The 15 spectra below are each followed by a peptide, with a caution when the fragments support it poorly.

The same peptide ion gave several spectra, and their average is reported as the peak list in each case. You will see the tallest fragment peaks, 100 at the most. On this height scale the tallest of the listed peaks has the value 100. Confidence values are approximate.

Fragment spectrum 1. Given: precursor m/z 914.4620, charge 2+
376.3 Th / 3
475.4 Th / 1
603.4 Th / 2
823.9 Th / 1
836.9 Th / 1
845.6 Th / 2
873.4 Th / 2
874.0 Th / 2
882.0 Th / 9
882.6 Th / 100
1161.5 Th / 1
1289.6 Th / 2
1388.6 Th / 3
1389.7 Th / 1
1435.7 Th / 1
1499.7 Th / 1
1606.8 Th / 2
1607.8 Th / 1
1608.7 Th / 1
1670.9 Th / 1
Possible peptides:
1) [TMT6plex]-VGM[Oxidation]SC[Carbamidomethyl]EGC[Carbamidomethyl]VGAVK[TMT6plex] (high)
Intensity explained: 5%; Residues the ladder does not order: V1-V9, G10-A11
Peak labels: 376.3 = y1, 475.4 = y2, 603.4 = y4

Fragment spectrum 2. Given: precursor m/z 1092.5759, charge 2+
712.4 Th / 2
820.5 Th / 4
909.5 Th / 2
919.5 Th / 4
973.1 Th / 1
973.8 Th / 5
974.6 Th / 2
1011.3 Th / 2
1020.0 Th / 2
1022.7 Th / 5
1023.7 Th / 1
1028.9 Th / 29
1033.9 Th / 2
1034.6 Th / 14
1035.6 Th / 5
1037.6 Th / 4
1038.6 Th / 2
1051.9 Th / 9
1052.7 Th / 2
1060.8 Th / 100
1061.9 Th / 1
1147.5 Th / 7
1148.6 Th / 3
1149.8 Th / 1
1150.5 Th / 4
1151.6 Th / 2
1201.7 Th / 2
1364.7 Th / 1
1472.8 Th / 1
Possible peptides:
1) [TMT6plex]-FSNLEVDLPAM[Oxidation]M[Oxidation]AQK[TMT6plex] (high)
Intensity explained: 22%; Residues the ladder does not order: F1-E5, P9-K15
Peak labels: 820.5 = b5, 919.5 = b6, 1034.6 = b7, 1035.6 = b7 isotope, 1037.6 = y7, 1038.6 = y7 isotope, 1147.5 = b8, 1148.6 = b8 isotope, 1150.5 = y8, 1151.6 = y8 isotope

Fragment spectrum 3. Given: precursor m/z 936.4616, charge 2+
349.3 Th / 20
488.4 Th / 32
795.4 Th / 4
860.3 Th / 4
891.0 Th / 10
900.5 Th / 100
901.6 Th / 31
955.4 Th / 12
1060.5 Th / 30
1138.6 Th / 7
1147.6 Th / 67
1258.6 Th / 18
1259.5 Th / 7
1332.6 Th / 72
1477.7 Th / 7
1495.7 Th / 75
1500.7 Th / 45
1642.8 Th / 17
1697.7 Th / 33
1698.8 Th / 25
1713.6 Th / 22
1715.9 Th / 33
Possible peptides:
1) [TMT6plex]-FYGQSC[Carbamidomethyl]PSVEDVVR (very high)
Intensity explained: 80%; Residues the ladder does not order: G3-Q4, P7-E10, D11-V13
Peak labels: 349.3 = a1, 488.4 = y4, 795.4 = b5-NH3, 900.5 = y8, 901.6 = y8 isotope, 955.4 = b6-NH3, 1060.5 = y9, 1138.6 = b8-H2O, 1147.6 = y10, 1258.6 = y11-NH3, 1259.5 = y11-NH3 isotope, 1332.6 = y12, 1477.7 = y13-H2O, 1495.7 = y13, 1697.7 = b13, 1698.8 = b13 isotope

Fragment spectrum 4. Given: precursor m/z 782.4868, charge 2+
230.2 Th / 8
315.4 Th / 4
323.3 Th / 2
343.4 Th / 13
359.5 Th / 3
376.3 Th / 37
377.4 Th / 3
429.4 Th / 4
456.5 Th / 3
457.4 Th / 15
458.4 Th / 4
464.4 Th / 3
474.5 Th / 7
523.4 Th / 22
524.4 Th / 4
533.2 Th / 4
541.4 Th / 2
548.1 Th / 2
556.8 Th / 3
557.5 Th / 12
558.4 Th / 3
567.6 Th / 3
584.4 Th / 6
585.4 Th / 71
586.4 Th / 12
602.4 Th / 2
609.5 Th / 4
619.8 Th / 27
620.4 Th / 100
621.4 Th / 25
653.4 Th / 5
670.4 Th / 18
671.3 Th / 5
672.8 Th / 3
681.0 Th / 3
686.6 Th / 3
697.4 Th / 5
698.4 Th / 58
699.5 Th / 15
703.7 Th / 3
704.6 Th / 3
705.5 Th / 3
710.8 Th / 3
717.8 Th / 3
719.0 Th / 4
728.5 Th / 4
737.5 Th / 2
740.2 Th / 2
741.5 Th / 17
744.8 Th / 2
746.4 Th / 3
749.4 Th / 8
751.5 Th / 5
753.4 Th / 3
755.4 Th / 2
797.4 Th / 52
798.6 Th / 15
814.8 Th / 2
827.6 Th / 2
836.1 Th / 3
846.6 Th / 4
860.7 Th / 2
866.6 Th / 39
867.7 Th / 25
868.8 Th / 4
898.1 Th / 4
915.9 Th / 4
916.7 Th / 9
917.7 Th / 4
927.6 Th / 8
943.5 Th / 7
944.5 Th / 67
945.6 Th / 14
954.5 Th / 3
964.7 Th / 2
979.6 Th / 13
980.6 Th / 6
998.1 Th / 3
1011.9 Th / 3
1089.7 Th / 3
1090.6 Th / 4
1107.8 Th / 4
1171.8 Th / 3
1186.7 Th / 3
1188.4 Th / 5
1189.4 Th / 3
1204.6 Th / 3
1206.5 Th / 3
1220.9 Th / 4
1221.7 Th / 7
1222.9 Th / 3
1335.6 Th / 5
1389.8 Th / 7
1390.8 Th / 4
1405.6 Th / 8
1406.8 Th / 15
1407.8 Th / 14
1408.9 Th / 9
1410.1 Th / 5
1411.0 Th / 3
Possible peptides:
1) [TMT6plex]-LNQIVFPFK[TMT6plex] (very high)
Intensity explained: 66%; Residues the ladder does not order: none
Peak labels: 343.4 = b1, 376.3 = y1, 377.4 = y1 isotope, 429.4 = a2, 457.4 = b2, 458.4 = b2 isotope, 523.4 = y2, 524.4 = y2 isotope, 557.5 = a3, 585.4 = b3, 586.4 = b3 isotope, 602.4 = y3-H2O, 620.4 = y3, 621.4 = y3 isotope, 698.4 = b4, 699.5 = b4 isotope, 797.4 = b5, 798.6 = b5 isotope, 866.6 = y5, 867.7 = y5 isotope, 916.7 = a6, 927.6 = b6-NH3, 944.5 = b6, 945.6 = b6 isotope, 979.6 = y6, 980.6 = y6 isotope, 1090.6 = y7-NH3, 1221.7 = y8, 1222.9 = y8 isotope

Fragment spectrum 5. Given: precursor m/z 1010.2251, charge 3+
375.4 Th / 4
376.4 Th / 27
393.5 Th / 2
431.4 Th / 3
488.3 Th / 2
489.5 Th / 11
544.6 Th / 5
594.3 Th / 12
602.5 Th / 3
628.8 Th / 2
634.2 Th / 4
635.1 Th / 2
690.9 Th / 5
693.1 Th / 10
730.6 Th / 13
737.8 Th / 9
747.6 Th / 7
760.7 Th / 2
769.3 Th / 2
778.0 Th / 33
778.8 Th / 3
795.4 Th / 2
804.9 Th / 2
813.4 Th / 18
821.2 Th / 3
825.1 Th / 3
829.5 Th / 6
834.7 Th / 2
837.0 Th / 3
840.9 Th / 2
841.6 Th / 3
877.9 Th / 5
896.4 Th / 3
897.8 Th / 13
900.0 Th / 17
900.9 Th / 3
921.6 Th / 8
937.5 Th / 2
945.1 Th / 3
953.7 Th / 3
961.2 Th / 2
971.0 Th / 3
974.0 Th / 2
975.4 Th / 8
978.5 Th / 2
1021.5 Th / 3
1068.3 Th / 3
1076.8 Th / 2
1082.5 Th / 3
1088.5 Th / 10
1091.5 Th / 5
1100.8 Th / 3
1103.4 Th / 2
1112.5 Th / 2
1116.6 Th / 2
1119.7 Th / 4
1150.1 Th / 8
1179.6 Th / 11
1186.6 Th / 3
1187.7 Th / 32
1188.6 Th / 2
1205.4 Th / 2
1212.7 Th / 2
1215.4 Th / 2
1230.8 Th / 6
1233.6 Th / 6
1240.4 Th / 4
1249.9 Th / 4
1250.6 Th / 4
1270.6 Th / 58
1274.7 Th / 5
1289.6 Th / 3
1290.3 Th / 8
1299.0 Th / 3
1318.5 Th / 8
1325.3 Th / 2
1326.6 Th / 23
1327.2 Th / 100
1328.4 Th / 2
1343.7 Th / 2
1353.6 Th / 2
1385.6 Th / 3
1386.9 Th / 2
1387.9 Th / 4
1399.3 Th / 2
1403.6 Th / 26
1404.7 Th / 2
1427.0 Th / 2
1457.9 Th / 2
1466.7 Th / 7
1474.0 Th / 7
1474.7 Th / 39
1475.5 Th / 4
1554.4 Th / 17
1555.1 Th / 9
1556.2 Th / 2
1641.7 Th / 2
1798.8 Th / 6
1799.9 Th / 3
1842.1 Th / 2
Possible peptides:
1) [TMT6plex]-YPLNEELVSEAPNINESAVQLIK[TMT6plex] (very high)
Intensity explained: 67%; Residues the ladder does not order: Y1-E6, N13-I14, S17-A18
Peak labels: 376.4 = y1, 489.5 = y2, 594.3 = b8++, 602.5 = y3, 730.6 = y4, 737.8 = b11++, 778.0 = y12++, 813.4 = y13++, 829.5 = y5, 877.9 = y14++, 900.0 = b14++, 921.6 = y15++, 971.0 = y16++, 975.4 = b6, 1021.5 = b16++, 1088.5 = b7, 1116.6 = y8, 1150.1 = b19++, 1187.7 = b8, 1188.6 = b8 isotope, 1212.7 = y9-H2O, 1230.8 = y9, 1270.6 = b21++ or y21++, 1274.7 = b9, 1318.5 = y22++ or b22-H2O++, 1327.2 = b22++, 1385.6 = b10-H2O, 1403.6 = b10, 1404.7 = b10 isotope, 1457.9 = y11, 1474.7 = b11, 1475.5 = b11 isotope, 1555.1 = y12, 1556.2 = y12 isotope, 1798.8 = b14, 1799.9 = b14 isotope, 1842.1 = y15

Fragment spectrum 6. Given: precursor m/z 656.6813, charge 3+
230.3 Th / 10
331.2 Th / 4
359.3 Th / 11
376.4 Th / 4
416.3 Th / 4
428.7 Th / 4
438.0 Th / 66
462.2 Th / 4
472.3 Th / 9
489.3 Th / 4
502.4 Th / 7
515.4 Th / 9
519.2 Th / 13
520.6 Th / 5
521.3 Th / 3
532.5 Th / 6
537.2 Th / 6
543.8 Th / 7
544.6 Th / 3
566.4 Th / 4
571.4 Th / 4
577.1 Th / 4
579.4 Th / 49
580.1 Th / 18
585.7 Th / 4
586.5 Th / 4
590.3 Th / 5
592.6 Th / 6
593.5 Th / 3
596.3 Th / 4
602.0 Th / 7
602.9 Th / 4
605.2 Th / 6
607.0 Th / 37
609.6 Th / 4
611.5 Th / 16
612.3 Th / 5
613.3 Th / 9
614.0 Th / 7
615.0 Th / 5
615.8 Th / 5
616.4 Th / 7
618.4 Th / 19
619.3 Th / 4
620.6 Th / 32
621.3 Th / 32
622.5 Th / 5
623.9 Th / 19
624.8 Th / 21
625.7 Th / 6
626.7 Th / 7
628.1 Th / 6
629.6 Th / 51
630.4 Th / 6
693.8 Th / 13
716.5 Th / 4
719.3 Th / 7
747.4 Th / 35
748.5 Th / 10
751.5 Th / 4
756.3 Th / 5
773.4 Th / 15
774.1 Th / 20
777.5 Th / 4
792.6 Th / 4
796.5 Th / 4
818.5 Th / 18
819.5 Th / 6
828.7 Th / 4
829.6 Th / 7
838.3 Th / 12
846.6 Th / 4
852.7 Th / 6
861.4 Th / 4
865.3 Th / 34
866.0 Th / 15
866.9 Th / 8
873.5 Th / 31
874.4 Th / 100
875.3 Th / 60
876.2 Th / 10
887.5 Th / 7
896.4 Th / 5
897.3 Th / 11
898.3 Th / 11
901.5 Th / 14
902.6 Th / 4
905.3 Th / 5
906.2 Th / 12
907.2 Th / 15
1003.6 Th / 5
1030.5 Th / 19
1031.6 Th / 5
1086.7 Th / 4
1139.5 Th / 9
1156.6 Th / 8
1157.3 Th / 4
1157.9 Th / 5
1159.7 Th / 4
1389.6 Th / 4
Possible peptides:
1) [TMT6plex]-EC[Carbamidomethyl]VEAM[Oxidation]ETQLK[TMT6plex]R (very high)
Intensity explained: 35%; Residues the ladder does not order: Q9-K11
Peak labels: 331.2 = a1, 359.3 = b1, 438.0 = y5++, 502.4 = y6++, 515.4 = y2-NH3, 519.2 = b2, 590.3 = a3, 611.5 = y8++, 618.4 = b3, 619.3 = b3 isotope, 747.4 = b4, 748.5 = b4 isotope, 773.4 = y4, 818.5 = b5, 819.5 = b5 isotope, 874.4 = y5, 875.3 = y5 isotope, 897.3 = b11++, 1003.6 = y6

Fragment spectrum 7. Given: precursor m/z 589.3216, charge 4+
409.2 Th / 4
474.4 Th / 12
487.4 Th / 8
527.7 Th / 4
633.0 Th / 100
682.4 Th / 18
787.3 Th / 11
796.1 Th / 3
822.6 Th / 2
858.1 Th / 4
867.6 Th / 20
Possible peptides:
1) [TMT6plex]-SGVGVASM[Oxidation]GVM[Oxidation]RPELVM[Oxidation]K[TMT6plex] (low)
Peak labels: 474.4 = y10+++, 487.4 = b9-H2O++, 633.0 = y8++, 682.4 = y9++ or b6-H2O, 787.3 = b7, 858.1 = b15-H2O++

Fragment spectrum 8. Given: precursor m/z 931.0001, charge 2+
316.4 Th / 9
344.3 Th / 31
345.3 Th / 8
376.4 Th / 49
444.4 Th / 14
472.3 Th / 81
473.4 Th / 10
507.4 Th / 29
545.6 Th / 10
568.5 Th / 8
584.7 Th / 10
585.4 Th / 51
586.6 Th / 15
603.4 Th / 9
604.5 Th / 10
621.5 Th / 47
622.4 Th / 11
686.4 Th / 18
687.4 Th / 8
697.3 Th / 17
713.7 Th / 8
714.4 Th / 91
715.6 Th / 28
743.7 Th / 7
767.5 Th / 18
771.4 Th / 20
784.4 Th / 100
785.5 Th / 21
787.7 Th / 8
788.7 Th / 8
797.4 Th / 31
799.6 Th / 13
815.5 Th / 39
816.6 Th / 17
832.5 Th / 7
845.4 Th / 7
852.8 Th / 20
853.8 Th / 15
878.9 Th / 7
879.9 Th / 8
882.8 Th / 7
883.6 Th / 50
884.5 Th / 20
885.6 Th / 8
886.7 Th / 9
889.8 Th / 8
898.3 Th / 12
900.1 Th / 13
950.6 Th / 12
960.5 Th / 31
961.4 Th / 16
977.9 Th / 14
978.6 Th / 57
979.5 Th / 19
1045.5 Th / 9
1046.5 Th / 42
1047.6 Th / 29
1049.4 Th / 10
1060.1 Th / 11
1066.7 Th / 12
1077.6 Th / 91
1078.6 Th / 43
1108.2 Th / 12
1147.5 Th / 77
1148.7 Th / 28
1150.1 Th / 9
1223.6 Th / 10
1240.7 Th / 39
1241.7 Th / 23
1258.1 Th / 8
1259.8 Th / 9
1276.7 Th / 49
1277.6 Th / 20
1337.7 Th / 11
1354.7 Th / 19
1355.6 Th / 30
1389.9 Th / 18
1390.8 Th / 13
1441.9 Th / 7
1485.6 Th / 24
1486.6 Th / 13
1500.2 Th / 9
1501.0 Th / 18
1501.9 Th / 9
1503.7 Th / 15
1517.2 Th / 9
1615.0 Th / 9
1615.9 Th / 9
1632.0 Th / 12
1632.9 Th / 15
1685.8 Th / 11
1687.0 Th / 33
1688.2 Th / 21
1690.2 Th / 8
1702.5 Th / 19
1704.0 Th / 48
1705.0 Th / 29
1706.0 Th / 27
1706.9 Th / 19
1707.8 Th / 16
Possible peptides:
1) [TMT6plex]-NQLETYVYNMK[TMT6plex] (very high)
Intensity explained: 65%; Residues the ladder does not order: none
Peak labels: 316.4 = a1, 344.3 = b1, 376.4 = y1, 444.4 = a2, 472.3 = b2, 473.4 = b2 isotope, 507.4 = y2, 568.5 = b3-NH3, 585.4 = b3, 603.4 = y3-H2O, 621.5 = y3, 622.4 = y3 isotope, 686.4 = a4, 714.4 = b4, 715.6 = b4 isotope, 784.4 = y4, 785.5 = y4 isotope, 797.4 = b5-H2O, 815.5 = b5, 816.6 = b5 isotope, 883.6 = y5, 884.5 = y5 isotope, 960.5 = b6-H2O, 961.4 = b6-H2O isotope, 978.6 = b6, 979.5 = b6 isotope, 1046.5 = y6, 1047.6 = y6 isotope, 1077.6 = b7, 1078.6 = b7 isotope, 1147.5 = y7, 1148.7 = y7 isotope, 1223.6 = b8-NH3, 1240.7 = b8, 1241.7 = b8 isotope, 1276.7 = y8, 1277.6 = y8 isotope, 1337.7 = b9-NH3, 1354.7 = b9, 1389.9 = y9, 1390.8 = y9 isotope, 1485.6 = b10, 1486.6 = b10 isotope

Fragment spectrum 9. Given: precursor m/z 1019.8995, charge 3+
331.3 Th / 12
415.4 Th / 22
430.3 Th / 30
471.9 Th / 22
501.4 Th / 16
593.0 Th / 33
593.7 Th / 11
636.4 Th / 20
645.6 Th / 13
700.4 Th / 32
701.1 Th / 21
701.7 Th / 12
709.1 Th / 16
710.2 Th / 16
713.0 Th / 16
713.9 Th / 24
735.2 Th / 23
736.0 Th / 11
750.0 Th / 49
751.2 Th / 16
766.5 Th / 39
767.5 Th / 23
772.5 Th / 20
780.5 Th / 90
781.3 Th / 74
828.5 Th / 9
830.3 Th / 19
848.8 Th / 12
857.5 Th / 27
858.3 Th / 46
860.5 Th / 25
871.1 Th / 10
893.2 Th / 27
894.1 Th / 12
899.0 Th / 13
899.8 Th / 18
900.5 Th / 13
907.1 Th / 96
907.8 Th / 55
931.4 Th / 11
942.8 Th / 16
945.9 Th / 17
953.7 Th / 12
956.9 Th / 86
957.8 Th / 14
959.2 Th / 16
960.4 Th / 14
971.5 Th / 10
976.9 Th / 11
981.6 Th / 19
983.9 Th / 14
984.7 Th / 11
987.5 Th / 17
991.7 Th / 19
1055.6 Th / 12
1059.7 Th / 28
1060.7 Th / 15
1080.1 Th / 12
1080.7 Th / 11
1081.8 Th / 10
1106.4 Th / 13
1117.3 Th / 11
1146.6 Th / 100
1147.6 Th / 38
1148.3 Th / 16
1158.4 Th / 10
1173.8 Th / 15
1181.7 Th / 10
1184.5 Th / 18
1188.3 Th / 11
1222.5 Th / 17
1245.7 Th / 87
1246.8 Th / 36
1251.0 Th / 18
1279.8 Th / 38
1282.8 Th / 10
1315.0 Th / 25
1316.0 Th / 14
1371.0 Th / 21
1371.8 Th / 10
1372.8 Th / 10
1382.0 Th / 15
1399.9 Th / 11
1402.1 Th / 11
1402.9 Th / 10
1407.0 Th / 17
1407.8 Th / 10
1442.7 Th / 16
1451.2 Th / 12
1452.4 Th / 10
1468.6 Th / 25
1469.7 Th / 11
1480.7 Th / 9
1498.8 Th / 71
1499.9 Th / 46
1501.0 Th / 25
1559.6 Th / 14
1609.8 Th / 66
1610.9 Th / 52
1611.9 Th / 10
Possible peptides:
1) [TMT6plex]-IK[TMT6plex]ELLESQC[Carbamidomethyl]PGVVSC[Carbamidomethyl]ADVLALAAR (very high)
Intensity explained: 44%; Residues the ladder does not order: I1-E3, D17-L19, L21-A22, A23-R24
Peak labels: 415.4 = b3++, 430.3 = y4, 471.9 = b4++, 501.4 = y5, 593.0 = b6++, 636.4 = b7++, 700.4 = b8++ or b2, 701.7 = y14++, 750.0 = y15++, 780.5 = b9++, 828.5 = y8, 857.5 = b11++, 907.1 = b12++, 956.9 = b13++, 1055.6 = b5, 1059.7 = y10, 1060.7 = y10 isotope, 1080.1 = b15++, 1146.6 = y11, 1147.6 = y11 isotope, 1245.7 = y12, 1246.8 = y12 isotope, 1315.0 = b20++, 1399.9 = b8, 1407.0 = b22++, 1498.8 = y15, 1499.9 = y15 isotope

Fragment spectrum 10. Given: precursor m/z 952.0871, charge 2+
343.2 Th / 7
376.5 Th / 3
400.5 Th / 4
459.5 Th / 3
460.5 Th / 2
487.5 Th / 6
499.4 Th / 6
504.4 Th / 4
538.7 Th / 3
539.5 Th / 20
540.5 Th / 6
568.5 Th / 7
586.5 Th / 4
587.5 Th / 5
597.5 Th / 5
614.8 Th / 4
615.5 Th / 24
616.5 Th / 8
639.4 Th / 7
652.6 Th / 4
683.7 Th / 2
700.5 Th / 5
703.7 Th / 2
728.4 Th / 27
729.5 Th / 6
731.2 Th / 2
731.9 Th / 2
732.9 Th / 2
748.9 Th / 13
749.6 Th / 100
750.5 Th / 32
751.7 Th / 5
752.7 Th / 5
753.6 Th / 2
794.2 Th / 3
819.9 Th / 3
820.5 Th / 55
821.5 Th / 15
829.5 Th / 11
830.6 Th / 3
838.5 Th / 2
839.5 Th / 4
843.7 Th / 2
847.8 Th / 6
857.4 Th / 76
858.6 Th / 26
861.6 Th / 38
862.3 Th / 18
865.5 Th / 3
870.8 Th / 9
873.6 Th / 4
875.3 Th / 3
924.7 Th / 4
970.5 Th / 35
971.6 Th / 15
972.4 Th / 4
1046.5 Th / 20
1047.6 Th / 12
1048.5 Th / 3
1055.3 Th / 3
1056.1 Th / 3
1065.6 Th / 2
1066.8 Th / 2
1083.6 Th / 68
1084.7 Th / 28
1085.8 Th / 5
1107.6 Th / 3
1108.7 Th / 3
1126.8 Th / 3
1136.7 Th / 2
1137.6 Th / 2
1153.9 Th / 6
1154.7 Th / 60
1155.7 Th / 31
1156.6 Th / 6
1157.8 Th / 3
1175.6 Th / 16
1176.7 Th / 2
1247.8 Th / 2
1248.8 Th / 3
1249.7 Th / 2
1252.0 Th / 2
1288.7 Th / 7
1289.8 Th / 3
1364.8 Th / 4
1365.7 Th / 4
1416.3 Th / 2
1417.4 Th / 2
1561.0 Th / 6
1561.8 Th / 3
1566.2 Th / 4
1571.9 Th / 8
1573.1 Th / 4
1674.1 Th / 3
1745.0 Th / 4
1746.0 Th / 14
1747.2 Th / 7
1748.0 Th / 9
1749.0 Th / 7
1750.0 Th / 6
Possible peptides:
1) [TMT6plex]-LGSQLEILAPIK[TMT6plex]Y (very high)
Intensity explained: 73%; Residues the ladder does not order: G2-Q4
Peak labels: 343.2 = b1, 539.5 = y2, 540.5 = y2 isotope, 587.5 = a4, 615.5 = b4, 616.5 = b4 isotope, 728.4 = b5, 729.5 = b5 isotope, 749.6 = y4, 750.5 = y4 isotope, 820.5 = y5, 821.5 = y5 isotope, 829.5 = a6, 839.5 = b6-H2O, 857.4 = b6, 858.6 = b6 isotope, 861.6 = b12++, 970.5 = b7, 971.6 = b7 isotope, 1046.5 = y7, 1047.6 = y7 isotope, 1065.6 = b8-H2O, 1083.6 = b8, 1084.7 = b8 isotope, 1136.7 = b9-H2O, 1154.7 = b9, 1155.7 = b9 isotope, 1175.6 = y8, 1176.7 = y8 isotope, 1252.0 = b10, 1288.7 = y9, 1289.8 = y9 isotope, 1364.8 = b11, 1365.7 = b11 isotope, 1561.0 = y12, 1561.8 = y12 isotope

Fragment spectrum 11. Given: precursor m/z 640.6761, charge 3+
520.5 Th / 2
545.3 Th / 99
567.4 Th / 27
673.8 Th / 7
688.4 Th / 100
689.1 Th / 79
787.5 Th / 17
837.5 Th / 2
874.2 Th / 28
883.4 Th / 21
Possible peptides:
1) [TMT6plex]-SLDIERPNYSNLNR (low)
Peak labels: 545.3 = b3, 567.4 = y9++, 688.4 = y11++, 787.5 = b5

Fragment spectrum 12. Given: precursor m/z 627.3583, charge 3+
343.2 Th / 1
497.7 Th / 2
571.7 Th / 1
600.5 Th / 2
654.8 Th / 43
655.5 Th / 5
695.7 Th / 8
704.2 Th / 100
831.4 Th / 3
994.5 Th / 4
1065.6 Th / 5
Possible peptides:
1) [TMT6plex]-IVM[Oxidation]ELYANEVPK[TMT6plex] (high)
Intensity explained: 94%; Residues the ladder does not order: V2-L5, N8-E9, P11-K12
Peak labels: 343.2 = b1, 654.8 = b9++, 695.7 = b10-H2O++, 704.2 = b10++, 831.4 = b5, 994.5 = b6, 1065.6 = b7

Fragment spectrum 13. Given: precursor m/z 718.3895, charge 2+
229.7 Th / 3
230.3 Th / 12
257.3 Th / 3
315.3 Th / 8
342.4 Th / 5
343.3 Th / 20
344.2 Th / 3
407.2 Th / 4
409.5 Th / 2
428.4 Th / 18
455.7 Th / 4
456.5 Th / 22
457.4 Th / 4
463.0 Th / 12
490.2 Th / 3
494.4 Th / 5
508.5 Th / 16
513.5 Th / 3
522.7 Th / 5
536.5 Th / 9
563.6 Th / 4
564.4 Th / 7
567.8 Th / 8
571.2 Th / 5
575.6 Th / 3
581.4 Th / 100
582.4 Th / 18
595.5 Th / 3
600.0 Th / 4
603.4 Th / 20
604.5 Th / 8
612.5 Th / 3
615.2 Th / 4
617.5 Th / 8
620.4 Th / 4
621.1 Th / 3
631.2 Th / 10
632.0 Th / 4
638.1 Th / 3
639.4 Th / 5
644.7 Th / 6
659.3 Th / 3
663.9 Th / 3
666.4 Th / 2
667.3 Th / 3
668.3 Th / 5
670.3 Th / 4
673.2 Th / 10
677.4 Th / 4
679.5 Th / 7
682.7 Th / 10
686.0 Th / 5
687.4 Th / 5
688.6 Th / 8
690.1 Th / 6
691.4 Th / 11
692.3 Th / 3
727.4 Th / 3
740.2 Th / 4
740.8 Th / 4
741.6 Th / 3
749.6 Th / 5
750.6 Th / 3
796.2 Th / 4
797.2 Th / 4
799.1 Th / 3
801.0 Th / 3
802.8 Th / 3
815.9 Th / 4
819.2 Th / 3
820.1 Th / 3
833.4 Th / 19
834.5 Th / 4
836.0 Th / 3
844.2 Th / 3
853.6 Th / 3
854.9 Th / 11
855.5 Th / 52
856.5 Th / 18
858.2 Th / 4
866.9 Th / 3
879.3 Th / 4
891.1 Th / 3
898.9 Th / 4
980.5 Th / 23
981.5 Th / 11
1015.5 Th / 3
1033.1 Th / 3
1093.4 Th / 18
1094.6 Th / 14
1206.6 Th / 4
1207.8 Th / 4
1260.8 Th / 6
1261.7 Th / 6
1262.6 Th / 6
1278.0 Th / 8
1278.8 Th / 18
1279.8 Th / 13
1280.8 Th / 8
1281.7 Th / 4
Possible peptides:
1) [TMT6plex]-LLFHDC[Carbamidomethyl]FVR (very high)
Intensity explained: 52%; Residues the ladder does not order: H4-D5, F7-V8
Peak labels: 315.3 = a1, 343.3 = b1, 428.4 = a2 or b5++, 456.5 = b2, 457.4 = b2 isotope, 508.5 = b6++, 564.4 = y4-NH3, 581.4 = y4, 582.4 = y4 isotope, 603.4 = b3, 604.5 = b3 isotope, 833.4 = y6, 834.5 = y6 isotope, 855.5 = b5, 856.5 = b5 isotope, 980.5 = y7, 981.5 = y7 isotope, 1015.5 = b6, 1093.4 = y8, 1094.6 = y8 isotope, 1261.7 = b8, 1262.6 = b8 isotope

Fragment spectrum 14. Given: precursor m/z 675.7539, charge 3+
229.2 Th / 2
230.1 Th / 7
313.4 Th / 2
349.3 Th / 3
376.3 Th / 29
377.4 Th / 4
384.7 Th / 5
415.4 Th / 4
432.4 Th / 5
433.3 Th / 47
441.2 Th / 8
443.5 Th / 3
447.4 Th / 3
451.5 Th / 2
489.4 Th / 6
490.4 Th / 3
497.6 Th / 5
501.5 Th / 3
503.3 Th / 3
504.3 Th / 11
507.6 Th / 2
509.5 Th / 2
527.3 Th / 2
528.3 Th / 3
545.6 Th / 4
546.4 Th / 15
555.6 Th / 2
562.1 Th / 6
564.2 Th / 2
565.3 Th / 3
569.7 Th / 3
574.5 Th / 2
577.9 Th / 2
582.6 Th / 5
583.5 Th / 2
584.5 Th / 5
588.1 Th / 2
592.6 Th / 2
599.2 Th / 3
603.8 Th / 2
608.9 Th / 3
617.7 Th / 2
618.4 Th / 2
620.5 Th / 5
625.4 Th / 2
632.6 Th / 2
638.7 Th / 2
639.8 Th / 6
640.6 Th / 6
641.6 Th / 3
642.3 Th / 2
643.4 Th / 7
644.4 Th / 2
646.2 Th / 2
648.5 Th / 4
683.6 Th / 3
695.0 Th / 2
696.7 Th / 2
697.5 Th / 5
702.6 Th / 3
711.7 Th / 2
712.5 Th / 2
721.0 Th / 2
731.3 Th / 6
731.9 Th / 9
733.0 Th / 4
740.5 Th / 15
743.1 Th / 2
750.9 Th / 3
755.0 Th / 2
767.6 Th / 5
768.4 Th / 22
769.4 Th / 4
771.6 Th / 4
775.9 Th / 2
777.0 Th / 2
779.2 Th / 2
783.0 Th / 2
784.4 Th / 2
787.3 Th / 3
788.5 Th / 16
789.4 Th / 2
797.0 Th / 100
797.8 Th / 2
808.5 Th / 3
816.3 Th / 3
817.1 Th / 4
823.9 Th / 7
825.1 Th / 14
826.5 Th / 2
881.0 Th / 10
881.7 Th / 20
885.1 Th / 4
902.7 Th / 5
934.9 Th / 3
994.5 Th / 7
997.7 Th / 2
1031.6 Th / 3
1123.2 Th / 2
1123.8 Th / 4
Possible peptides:
1) [TMT6plex]-QLILAILENQNLGK[TMT6plex] (very high)
Intensity explained: 52%; Residues the ladder does not order: Q1-I3, Q10-N11
Peak labels: 376.3 = y1, 377.4 = y1 isotope, 433.3 = y2, 441.2 = b6++, 546.4 = y3, 584.5 = b3, 697.5 = b4, 731.9 = b11-H2O++ or b11-NH3++, 740.5 = b11++ or a5, 768.4 = b5, 769.4 = b5 isotope, 788.5 = y5, 789.4 = y5 isotope, 797.0 = b12++, 881.7 = b6, 902.7 = y6, 1031.6 = y7, 1123.8 = b8

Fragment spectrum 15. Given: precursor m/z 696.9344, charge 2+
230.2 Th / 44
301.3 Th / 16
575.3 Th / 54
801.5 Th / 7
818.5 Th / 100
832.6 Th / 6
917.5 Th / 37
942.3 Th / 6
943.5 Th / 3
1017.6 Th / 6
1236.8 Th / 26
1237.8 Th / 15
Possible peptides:
1) [TMT6plex]-VFVGISQGK[TMT6plex] (very high)
Intensity explained: 71%; Residues the ladder does not order: V1-F2, G4-S6, Q7-G8
Peak labels: 301.3 = a1, 575.3 = b3, 801.5 = y6-NH3, 818.5 = y6, 832.6 = b6, 917.5 = y7, 1017.6 = b8

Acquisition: Species of origin: Zea mays. The fragmentation method was CID. The fragment scans are low resolution (about ±0.5 m/z).